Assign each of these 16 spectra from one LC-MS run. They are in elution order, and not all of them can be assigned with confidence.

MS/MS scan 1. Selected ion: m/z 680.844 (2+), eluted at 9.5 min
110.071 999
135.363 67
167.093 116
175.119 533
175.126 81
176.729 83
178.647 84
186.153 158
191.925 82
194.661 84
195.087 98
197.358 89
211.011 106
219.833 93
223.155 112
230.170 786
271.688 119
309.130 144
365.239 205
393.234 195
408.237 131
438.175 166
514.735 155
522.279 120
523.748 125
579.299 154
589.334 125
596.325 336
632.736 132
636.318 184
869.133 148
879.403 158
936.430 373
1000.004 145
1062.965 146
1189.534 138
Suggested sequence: [TMT6plex]-YENENGHIR [99%]
Calculated monoisotopic mass: 1359.6734 Da
Backbone bonds with an ion: 7 of 8
Peak labels:
y1: 175.119
y5: 596.325
b1: 393.234
b2: 522.279
b3: 636.318
b5: 879.403
b6: 936.430
y3-NH3: 408.237
y5-NH3: 579.299
a1: 365.239
int GH-CO: 167.093
int GH: 195.087
int NGH: 309.130
int ENGH: 438.175
imm H: 110.071
intact tag: 230.170

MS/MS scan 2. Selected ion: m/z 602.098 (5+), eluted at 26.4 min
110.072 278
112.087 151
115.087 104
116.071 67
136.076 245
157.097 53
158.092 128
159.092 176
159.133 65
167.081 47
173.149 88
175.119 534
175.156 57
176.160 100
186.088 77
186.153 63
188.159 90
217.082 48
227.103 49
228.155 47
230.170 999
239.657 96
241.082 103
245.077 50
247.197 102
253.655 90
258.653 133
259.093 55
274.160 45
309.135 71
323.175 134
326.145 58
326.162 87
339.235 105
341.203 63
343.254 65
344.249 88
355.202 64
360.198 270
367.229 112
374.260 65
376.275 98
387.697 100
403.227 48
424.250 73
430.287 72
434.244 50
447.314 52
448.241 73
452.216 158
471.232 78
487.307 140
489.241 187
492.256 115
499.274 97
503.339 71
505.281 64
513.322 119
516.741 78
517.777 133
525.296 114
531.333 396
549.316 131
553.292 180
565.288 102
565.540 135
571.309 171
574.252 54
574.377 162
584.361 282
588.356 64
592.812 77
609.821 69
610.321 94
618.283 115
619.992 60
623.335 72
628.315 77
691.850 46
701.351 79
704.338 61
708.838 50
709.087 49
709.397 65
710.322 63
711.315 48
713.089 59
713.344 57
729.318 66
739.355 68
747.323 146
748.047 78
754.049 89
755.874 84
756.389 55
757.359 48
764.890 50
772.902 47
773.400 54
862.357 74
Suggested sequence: [TMT6plex]-RHGEWRPSYEK[TMT6plex]EEDEEEGQR isolated at M+2 [90%]
Calculated monoisotopic mass: 3003.4477 Da
Backbone bonds with an ion: 9 of 19
Peak labels:
y1: 175.119
y3: 360.198
y4: 489.241
y5: 618.283
y6: 747.323
y7: 862.357
y10^2: 739.355
b4: 709.397
b4^2: 355.202
b5^2: 448.241
y1-NH3: 158.092
y4-H2O: 471.232
y6-H2O: 729.318
b2-NH3^2: 253.655
b6-NH3^2: 517.777
b8-NH3^2: 609.821
b10-NH3^2: 755.874
imm H: 110.072
imm R-NH3: 112.087
imm Y: 136.076
imm W: 159.092
intact tag: 230.170
b8-NH3^2 13C: 610.321

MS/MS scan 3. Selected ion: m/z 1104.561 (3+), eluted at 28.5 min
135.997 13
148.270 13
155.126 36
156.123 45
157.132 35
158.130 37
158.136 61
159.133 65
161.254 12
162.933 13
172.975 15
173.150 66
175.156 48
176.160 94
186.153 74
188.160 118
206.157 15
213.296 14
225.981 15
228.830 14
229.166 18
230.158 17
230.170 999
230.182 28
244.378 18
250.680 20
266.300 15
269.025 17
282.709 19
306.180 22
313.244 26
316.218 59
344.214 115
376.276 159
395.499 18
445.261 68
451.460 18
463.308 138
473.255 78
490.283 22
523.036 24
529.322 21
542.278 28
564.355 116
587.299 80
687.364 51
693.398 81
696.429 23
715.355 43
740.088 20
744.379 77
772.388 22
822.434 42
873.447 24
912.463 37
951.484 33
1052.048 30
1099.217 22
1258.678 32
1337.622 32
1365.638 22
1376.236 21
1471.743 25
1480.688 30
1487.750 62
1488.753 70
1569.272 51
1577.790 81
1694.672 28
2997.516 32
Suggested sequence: [TMT6plex]-NENQGK[TMT6plex]ENDK[TMT6plex]EEEQEEETSK[TMT6plex] isolated at M+1 [99%]
Calculated monoisotopic mass: 3309.6620 Da
Backbone bonds with an ion: 14 of 19
Peak labels:
y1: 376.276
y2: 463.308
y3: 564.355
y4: 693.398
y5: 822.434
y6: 951.484
y9: 1337.622
y11^2: 912.463
b1: 344.214
b2: 473.255
b3: 587.299
b4: 715.355
b7: 1258.678
b9: 1487.750
b9^2: 744.379
b12^2: 1052.048
b17-NH3^2: 1365.638
a1: 316.218
a2: 445.261
a4: 687.364
intact tag: 230.170
b9 13C: 1488.753

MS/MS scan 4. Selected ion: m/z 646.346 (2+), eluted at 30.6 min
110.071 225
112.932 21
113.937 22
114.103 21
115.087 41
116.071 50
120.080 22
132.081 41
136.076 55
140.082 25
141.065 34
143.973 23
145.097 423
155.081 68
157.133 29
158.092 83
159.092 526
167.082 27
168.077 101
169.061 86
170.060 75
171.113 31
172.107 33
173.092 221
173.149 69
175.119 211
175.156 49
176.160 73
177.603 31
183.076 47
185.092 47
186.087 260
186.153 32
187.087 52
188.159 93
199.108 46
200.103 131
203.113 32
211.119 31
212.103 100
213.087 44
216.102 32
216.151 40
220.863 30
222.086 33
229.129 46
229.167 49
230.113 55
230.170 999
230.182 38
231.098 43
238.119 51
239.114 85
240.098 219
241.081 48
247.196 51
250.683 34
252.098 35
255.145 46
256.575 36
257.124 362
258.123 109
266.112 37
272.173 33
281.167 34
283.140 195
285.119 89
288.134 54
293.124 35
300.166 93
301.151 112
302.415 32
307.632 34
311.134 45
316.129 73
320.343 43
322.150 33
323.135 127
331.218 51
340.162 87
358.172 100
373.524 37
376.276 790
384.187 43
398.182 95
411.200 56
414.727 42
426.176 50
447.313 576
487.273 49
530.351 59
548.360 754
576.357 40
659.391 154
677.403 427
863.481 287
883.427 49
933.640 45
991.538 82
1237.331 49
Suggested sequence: TAQGAWETAK[TMT6plex] [99%]
Calculated monoisotopic mass: 1290.6771 Da
Backbone bonds with an ion: 8 of 9
Peak labels:
y1: 376.276
y2: 447.313
y3: 548.360
y4: 677.403
y5: 863.481
y7: 991.538
b2: 173.092
b3: 301.151
b4: 358.172
y3-H2O: 530.351
y4-H2O: 659.391
y7-H2O^2: 487.273
b2-H2O: 155.081
b3-H2O: 283.140
b4-H2O: 340.162
b5-H2O: 411.200
a2: 145.097
int QG-CO: 158.092
int AQ-CO: 172.107
int QG: 186.087
int AQ: 200.103
int ET-H2O: 213.087
int ET: 231.098
int AQG: 257.124
int AW: 258.123
int WE-CO: 288.134
int WE: 316.129
imm W: 159.092
intact tag: 230.170

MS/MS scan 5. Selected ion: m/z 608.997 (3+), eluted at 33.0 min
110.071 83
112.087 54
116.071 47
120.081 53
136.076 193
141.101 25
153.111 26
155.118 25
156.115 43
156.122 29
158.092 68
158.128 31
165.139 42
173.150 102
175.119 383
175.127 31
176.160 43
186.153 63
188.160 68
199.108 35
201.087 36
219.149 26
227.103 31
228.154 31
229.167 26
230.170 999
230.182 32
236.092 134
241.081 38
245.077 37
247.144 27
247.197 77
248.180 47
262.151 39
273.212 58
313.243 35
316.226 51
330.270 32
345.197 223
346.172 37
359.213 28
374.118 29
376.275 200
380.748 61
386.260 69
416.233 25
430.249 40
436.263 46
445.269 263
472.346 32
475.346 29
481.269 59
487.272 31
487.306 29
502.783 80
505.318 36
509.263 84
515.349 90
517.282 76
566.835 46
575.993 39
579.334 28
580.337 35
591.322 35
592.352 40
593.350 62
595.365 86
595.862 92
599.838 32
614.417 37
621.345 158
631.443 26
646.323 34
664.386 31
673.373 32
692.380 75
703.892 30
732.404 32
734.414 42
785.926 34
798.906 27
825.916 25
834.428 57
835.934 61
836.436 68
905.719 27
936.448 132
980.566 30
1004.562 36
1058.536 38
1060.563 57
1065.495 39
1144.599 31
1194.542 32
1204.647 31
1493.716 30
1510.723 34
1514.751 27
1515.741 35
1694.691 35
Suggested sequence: [TMT6plex]-YK[Succinyl]AEDEEVK[TMT6plex]R [90%]
Calculated monoisotopic mass: 1823.9671 Da
Backbone bonds with an ion: 7 of 9
Protein: Heat shock protein hsp70 (hsp70, Q40980)
Peak labels:
y1: 175.119
y3: 631.443
y3^2: 316.226
y4^2: 380.748
y5^2: 445.269
y6: 1004.562
y6^2: 502.783
y8: 1204.647
b2: 621.345
b3: 692.380
b5: 936.448
b6: 1065.495
b7: 1194.542
y1-NH3: 158.092
y2-NH3: 515.349
y3-NH3: 614.417
y5-H2O^2: 436.263
a2: 593.350
a3: 664.386
int EDE: 374.118
imm R-NH3: 112.087
imm Y: 136.076
intact tag: 230.170

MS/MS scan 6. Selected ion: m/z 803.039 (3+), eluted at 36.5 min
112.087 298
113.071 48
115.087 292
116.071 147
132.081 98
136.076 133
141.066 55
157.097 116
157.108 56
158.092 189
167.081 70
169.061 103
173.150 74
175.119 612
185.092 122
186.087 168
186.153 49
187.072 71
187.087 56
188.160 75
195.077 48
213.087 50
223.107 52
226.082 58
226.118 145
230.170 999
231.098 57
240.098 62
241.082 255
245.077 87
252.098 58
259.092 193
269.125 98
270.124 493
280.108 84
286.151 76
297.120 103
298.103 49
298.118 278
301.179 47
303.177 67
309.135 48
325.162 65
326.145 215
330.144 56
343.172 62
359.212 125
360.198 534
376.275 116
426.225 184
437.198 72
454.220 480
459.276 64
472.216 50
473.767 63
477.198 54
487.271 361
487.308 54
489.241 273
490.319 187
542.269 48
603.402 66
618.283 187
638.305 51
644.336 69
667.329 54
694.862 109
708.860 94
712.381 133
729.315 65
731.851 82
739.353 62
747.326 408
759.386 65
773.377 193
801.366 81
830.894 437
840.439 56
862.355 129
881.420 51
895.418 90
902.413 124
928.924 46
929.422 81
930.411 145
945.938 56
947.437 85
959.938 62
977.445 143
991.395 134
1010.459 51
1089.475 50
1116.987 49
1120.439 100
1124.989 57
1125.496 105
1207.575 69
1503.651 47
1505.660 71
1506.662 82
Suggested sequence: [TMT6plex]-EEDEEQVDEEWRGSQRR isolated at M+1 [30%]
Peak labels:
y1: 175.119
y3: 459.276
y12^2: 773.377
y15^2: 959.938
b1: 359.212
b12^2: 902.413
y1-H2O: 157.108
y1-NH3: 158.092
imm R-NH3: 112.087
intact tag: 230.170

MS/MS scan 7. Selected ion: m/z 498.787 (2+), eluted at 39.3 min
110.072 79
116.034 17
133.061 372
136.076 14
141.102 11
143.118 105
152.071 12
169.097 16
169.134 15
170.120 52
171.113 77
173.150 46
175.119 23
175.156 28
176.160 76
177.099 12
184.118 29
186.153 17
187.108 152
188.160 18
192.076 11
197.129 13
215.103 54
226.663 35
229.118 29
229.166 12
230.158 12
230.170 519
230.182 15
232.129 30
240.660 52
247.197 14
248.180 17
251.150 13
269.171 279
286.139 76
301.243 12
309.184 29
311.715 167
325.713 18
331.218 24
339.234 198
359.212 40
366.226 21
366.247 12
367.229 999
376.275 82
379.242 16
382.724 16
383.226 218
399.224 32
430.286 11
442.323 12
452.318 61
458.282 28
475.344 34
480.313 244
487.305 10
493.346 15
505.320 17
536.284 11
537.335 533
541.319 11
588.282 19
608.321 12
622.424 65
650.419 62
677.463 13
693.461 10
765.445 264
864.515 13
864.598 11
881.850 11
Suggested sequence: [TMT6plex]-HIGIDVN [98%]
Calculated monoisotopic mass: 995.5603 Da
Backbone bonds with an ion: 6 of 6
Peak labels:
y1: 133.061
y2: 232.129
b1: 367.229
b2: 480.313
b3: 537.335
b4: 650.419
b4^2: 325.713
b5: 765.445
b5^2: 383.226
b6: 864.515
y1-NH3: 116.034
y2-NH3: 215.103
a1: 339.234
a2: 452.318
a4: 622.424
int IG-CO: 143.118
int IG: 171.113
int ID: 229.118
int GID: 286.139
int IGID: 399.224
imm H: 110.072
intact tag: 230.170

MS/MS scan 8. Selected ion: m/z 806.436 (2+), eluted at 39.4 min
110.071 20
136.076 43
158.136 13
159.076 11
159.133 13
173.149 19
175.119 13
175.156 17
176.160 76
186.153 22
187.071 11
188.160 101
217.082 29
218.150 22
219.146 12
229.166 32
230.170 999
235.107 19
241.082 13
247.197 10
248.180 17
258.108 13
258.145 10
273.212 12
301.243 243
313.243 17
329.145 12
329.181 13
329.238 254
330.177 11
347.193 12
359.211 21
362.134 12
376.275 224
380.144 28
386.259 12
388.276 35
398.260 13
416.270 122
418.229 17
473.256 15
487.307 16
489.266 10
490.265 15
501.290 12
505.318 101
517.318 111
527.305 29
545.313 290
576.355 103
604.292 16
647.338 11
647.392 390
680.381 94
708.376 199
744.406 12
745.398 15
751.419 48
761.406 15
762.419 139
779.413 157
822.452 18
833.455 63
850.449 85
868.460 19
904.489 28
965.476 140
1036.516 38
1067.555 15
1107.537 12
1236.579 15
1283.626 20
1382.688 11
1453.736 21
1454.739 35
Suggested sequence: [TMT6plex]-VSEYAAN[Deamidated]AAEK[TMT6plex] [99%]
Calculated monoisotopic mass: 1610.8557 Da
Backbone bonds with an ion: 10 of 10
Protein: Late embryogenesis abundant protein ECP63-like domain-containing protein (KIW84_031478, A0A9D4XRX4)
Peak labels:
y1: 376.275
y2: 505.318
y3: 576.355
y4: 647.392
y5: 762.419
y6: 833.455
y7: 904.489
y8: 1067.555
y10: 1283.626
b1: 329.238
b2: 416.270
b3: 545.313
b4: 708.376
b5: 779.413
b6: 850.449
b7: 965.476
b8: 1036.516
y2-H2O: 487.307
y5-H2O: 744.406
y5-NH3: 745.398
b2-H2O: 398.260
b3-H2O: 527.305
b5-H2O: 761.406
a1: 301.243
a2: 388.276
a3: 517.318
a4: 680.381
a5: 751.419
a6: 822.452
int AN[Deamidated]-CO: 159.076
int AN[Deamidated]: 187.071
int SE: 217.082
int YA: 235.107
int AAN[Deamidated]: 258.108
int AAN[Deamidated]A: 329.145
int SEY-H2O: 362.134
int SEY: 380.144
imm Y: 136.076
intact tag: 230.170

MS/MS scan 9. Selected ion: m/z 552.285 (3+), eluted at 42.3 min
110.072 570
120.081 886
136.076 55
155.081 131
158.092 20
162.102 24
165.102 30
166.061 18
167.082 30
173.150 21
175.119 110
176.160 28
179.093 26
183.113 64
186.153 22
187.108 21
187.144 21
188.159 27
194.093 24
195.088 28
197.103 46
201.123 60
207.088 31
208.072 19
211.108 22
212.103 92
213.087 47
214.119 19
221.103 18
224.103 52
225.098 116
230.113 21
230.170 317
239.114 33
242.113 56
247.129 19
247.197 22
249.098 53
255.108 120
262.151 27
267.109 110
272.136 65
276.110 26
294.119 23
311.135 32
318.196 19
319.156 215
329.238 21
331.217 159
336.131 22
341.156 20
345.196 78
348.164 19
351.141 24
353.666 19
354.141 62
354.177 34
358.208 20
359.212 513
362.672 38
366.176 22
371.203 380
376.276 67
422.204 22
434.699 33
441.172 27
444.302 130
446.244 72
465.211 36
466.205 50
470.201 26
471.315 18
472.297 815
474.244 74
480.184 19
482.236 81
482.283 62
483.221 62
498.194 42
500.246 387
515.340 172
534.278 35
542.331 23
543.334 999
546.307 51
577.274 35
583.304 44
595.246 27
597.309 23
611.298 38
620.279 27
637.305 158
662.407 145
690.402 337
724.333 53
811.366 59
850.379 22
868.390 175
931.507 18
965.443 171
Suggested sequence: [TMT6plex]-ELAFPGSSHEVD[Dehydrated]R [90%]
Calculated monoisotopic mass: 1653.8314 Da
Backbone bonds with an ion: 12 of 12
Peak labels:
y1: 175.119
y2: 272.136
y3: 371.203
y4: 500.246
y5: 637.305
y5^2: 319.156
y6: 724.333
y6^2: 362.672
y7: 811.366
y8: 868.390
y8^2: 434.699
y9: 965.443
y9^2: 483.221
b1: 359.212
b2: 472.297
b3: 543.334
b4: 690.402
b7: 931.507
y1-NH3: 158.092
y2-NH3: 255.108
y3-NH3: 354.177
y4-H2O: 482.236
y4-NH3^2: 242.113
y5-NH3: 620.279
y6-H2O^2: 353.666
y8-H2O: 850.379
a1: 331.217
a2: 444.302
a3: 515.340
a4: 662.407
int PG: 155.081
int SH-CO: 197.103
int SH-H2O: 207.088
int SH: 225.098
int HE-CO: 239.114
int HE-H2O: 249.098
int HE: 267.109
int SHE-H2O: 336.131
int HEV-H2O: 348.164
int SHE: 354.141
int HEV: 366.176
int SSHE: 441.172
int PGSSH: 466.205
int PGSSHE: 595.246
imm H: 110.072
imm F: 120.081
intact tag: 230.170

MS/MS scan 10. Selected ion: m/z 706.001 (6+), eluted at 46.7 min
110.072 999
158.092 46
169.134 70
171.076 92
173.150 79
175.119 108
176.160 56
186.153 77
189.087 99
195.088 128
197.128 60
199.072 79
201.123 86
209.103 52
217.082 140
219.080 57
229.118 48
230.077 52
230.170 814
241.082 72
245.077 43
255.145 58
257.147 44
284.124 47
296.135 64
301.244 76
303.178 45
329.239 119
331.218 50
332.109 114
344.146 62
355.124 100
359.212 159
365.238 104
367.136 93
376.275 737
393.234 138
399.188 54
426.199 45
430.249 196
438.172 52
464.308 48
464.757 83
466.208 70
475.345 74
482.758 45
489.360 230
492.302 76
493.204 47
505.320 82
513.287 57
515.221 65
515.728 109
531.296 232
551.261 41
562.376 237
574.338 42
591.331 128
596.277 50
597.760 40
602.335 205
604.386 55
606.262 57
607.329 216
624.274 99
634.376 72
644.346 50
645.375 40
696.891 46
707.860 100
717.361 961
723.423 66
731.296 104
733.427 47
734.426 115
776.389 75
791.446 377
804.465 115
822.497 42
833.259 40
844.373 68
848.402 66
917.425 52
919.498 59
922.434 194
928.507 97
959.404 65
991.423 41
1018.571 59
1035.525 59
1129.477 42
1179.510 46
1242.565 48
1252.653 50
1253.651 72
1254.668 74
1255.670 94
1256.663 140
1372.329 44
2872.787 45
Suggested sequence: [TMT6plex]-EATADMSEDLSEGERGDPVSDVSAHGGDVSAHGGDSVK[TMT6plex] isolated at M+2 [90%]
Calculated monoisotopic mass: 4227.9504 Da
Backbone bonds with an ion: 15 of 37
Protein: Sucrose-phosphate synthase (KIW84_041248, A0A9D4X7K4)
Peak labels:
y1: 376.275
y2: 475.345
y3: 562.376
y5: 734.426
y6: 791.446
y7: 928.507
y7^2: 464.757
y13^2: 707.860
y14^2: 776.389
b1: 359.212
b2: 430.249
b3: 531.296
b4: 602.335
b5: 717.361
b6: 848.402
b9: 1179.510
b3-H2O: 513.287
b7-H2O: 917.425
a1: 331.218
a4: 574.338
int PV-CO: 169.134
int SE-CO: 189.087
int HG: 195.088
int PV: 197.128
int SE-H2O: 199.072
int LS: 201.123
int AH: 209.103
int SE: 217.082
int MS: 219.080
int DL: 229.118
int GGD: 230.077
int ED: 245.077
int SAH: 296.135
int SED: 332.109
int HGGD: 367.136
int DPVS: 399.188
imm H: 110.072
intact tag: 230.170

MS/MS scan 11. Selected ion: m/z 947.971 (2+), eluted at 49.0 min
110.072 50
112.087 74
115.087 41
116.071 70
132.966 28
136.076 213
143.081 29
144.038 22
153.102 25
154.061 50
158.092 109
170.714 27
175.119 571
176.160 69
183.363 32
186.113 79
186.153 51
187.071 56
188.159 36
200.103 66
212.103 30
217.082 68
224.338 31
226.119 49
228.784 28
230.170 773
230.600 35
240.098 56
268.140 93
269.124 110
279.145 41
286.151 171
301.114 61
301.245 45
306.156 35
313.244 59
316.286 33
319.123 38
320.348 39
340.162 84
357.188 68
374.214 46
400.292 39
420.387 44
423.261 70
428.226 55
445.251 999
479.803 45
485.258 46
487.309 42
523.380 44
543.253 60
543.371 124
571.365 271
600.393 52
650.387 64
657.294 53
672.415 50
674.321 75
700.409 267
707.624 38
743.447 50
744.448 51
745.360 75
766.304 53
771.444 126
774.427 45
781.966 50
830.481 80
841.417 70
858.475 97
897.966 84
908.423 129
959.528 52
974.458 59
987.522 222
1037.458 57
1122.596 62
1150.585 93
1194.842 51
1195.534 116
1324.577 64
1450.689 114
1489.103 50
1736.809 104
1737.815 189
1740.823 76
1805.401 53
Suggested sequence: [TMT6plex]-IK[Succinyl]EASEYANDAAQR [90%]
Calculated monoisotopic mass: 1893.9271 Da
Backbone bonds with an ion: 10 of 13
Protein: Uncharacterized protein (KIW84_040763, A0A9D5AKI1)
Peak labels:
y1: 175.119
y3: 374.214
y4: 445.251
y6: 674.321
y7: 745.360
y8: 908.423
y9: 1037.458
y11: 1195.534
y12: 1324.577
b2: 571.365
b3: 700.409
b4: 771.444
b5: 858.475
b6: 987.522
b7: 1150.585
b10: 1450.689
y1-NH3: 158.092
y2-NH3: 286.151
y3-NH3: 357.188
y4-NH3: 428.226
y5-NH3: 543.253
y6-NH3: 657.294
a2: 543.371
a3: 672.415
a4: 743.447
a5: 830.481
a6: 959.528
int AA-CO: 115.087
int AA: 143.081
int DA: 187.071
int AQ: 200.103
int SE: 217.082
int AND: 301.114
imm R-NH3: 112.087
imm Y: 136.076
intact tag: 230.170

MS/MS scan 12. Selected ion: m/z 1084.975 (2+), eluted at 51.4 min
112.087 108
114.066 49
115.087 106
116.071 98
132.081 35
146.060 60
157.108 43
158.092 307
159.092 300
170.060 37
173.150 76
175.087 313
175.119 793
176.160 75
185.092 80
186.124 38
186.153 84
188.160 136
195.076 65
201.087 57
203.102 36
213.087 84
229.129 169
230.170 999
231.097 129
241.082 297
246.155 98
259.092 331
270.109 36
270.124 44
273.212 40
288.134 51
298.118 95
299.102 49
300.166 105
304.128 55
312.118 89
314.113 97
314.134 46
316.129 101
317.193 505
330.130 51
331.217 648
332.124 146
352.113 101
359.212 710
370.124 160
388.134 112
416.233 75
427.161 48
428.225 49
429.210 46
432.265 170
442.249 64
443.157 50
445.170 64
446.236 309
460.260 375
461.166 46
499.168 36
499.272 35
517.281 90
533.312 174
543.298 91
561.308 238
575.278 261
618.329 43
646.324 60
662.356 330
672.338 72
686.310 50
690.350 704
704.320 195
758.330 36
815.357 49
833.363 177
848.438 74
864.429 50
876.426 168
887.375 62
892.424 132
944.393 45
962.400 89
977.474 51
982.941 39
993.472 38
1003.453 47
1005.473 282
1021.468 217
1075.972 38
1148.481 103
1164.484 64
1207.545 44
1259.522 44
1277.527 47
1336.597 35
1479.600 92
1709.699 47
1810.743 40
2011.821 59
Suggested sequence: [TMT6plex]-ETTEW[Oxidation]EWEEEEEAAR [90%]
Calculated monoisotopic mass: 2167.9385 Da
Backbone bonds with an ion: 14 of 14
Protein: Cupin type-1 domain-containing protein (KIW84_024656, A0A9D5BCZ9)
Peak labels:
y1: 175.119
y2: 246.155
y3: 317.193
y4: 446.236
y5: 575.278
y6: 704.320
y7: 833.363
y8: 962.400
y9: 1148.481
y10: 1277.527
y11: 1479.600
y13: 1709.699
y14: 1810.743
b1: 359.212
b2: 460.260
b3: 561.308
b4: 690.350
b5: 892.424
b6: 1021.468
b7: 1207.545
b8: 1336.597
y1-H2O: 157.108
y1-NH3: 158.092
y2-NH3: 229.129
y3-NH3: 300.166
y4-H2O: 428.225
y4-NH3: 429.210
y6-H2O: 686.310
y7-H2O: 815.357
y8-H2O: 944.393
y10-H2O: 1259.522
b2-H2O: 442.249
b3-H2O: 543.298
b4-H2O: 672.338
b6-H2O: 1003.453
a1: 331.217
a2: 432.265
a3: 533.312
a4: 662.356
a5: 864.429
a6: 993.472
p-H2O^2: 1075.972
int TT-H2O: 185.092
int EA: 201.087
int TT: 203.102
int TE-H2O: 213.087
int TE: 231.097
int EE-H2O: 241.082
int EE: 259.092
int EW-CO: 288.134
int EW-H2O: 298.118
int EW[Oxidation]-CO: 304.128
int EEA-H2O: 312.118
int EW[Oxidation]-H2O: 314.113
int EW: 316.129
int EEA: 330.130
int EW[Oxidation]: 332.124
int EEE-H2O: 370.124
int EEE: 388.134
int EWE-H2O: 427.161
int EW[Oxidation]E-H2O: 443.157
int EWE: 445.170
int EW[Oxidation]E: 461.166
imm R-NH3: 112.087
imm W: 159.092
intact tag: 230.170

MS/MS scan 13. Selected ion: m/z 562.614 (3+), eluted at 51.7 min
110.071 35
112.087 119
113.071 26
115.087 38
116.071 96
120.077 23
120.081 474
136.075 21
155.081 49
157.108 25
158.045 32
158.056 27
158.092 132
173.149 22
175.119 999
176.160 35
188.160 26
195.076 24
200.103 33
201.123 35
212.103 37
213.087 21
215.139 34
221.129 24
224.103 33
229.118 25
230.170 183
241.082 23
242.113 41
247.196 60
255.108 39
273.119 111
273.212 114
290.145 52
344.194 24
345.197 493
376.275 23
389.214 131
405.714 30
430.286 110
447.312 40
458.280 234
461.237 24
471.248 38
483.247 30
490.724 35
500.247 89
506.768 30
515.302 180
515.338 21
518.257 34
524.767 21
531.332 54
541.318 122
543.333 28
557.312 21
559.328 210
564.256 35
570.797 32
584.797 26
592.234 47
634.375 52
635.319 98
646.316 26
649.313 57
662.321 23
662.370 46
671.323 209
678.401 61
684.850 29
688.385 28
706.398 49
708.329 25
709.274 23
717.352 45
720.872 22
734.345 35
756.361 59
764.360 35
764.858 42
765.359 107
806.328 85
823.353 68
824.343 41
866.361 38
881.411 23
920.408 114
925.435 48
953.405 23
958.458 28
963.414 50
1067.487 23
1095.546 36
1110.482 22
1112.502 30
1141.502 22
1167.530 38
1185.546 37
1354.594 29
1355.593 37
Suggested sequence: none found

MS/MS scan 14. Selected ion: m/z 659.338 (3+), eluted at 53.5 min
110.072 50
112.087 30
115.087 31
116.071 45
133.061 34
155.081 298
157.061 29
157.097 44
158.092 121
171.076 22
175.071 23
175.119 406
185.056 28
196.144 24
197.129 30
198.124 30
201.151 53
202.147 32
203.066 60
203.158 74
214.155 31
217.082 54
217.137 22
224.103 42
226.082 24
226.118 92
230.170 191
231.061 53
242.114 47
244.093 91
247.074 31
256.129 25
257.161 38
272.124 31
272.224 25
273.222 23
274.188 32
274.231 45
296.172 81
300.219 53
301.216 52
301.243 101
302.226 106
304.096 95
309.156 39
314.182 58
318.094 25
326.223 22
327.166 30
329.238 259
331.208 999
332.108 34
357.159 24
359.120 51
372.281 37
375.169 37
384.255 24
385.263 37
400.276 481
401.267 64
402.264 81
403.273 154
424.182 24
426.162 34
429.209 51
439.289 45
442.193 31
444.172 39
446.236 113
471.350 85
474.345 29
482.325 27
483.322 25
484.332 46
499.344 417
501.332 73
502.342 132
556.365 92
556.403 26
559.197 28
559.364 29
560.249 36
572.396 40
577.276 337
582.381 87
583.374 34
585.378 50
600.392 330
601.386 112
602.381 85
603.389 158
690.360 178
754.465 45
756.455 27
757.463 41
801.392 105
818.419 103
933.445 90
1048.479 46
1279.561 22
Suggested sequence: [TMT6plex]-VTATPGATDDQIMDGVR [75%]
Peak labels:
y1: 175.119
y2: 274.188
y3: 331.208
y4: 446.236
y5: 577.276
y6: 690.360
y7: 818.419
y8: 933.445
y9: 1048.479
b1: 329.238
y1-NH3: 158.092
y2-NH3: 257.161
y3-NH3: 314.182
y4-NH3: 429.209
y5-NH3: 560.249
y7-NH3: 801.392
a1: 301.243
int PGA: 226.118
int TPG: 256.129
int DGV: 272.124
int MDG: 304.096
int ATPG: 327.166
int TDD: 332.108
int DDQ: 359.120
int PGATD: 442.193
imm R-NH3: 112.087
intact tag: 230.170

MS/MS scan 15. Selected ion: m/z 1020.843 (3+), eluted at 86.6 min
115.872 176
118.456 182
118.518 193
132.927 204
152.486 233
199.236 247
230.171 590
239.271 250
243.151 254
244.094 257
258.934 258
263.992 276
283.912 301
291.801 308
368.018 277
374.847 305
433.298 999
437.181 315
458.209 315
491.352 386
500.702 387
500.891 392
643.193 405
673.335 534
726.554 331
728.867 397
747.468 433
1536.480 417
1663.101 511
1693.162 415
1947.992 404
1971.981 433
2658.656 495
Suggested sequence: [TMT6plex]-DVGGDGDGADELNEEVVGILQEADGK[TMT6plex] isolated at M+1 [60%]
Peak labels:
y2: 433.298
b5: 673.335
intact tag: 230.171

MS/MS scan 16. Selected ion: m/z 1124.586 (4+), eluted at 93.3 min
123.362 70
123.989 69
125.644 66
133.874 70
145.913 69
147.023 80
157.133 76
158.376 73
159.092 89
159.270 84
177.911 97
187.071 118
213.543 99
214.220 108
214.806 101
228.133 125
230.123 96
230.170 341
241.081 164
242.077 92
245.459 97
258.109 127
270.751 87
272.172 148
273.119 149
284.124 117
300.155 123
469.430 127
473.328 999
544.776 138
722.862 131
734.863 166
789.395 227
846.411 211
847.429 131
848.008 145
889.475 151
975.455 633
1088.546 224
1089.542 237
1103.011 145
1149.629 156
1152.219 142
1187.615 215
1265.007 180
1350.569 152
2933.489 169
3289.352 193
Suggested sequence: [TMT6plex]-QSNTEGELVQEASNAVVEEAIVESEK[TMT6plex]DLFSAEEPK[TMT6plex] isolated at M+2 [60%]
Peak labels:
y2: 473.328
y6: 889.475
y8: 1149.629
b5: 789.395
b6: 846.411
b7: 975.455
b8: 1088.546
b9: 1187.615
int ASN: 273.119
int GEL: 300.155
intact tag: 230.170
b8 13C: 1089.542

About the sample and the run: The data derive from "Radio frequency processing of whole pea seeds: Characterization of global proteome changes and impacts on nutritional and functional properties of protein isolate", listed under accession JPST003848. The sample comes from Lathyrus oleraceus subsp. oleraceus. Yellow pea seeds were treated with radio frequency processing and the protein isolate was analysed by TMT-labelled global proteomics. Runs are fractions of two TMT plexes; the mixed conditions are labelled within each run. Conditions of this sample: material: seed protein isolate. Protease: trypsin. MS2 spectra: HCD, acquired on Q Exactive.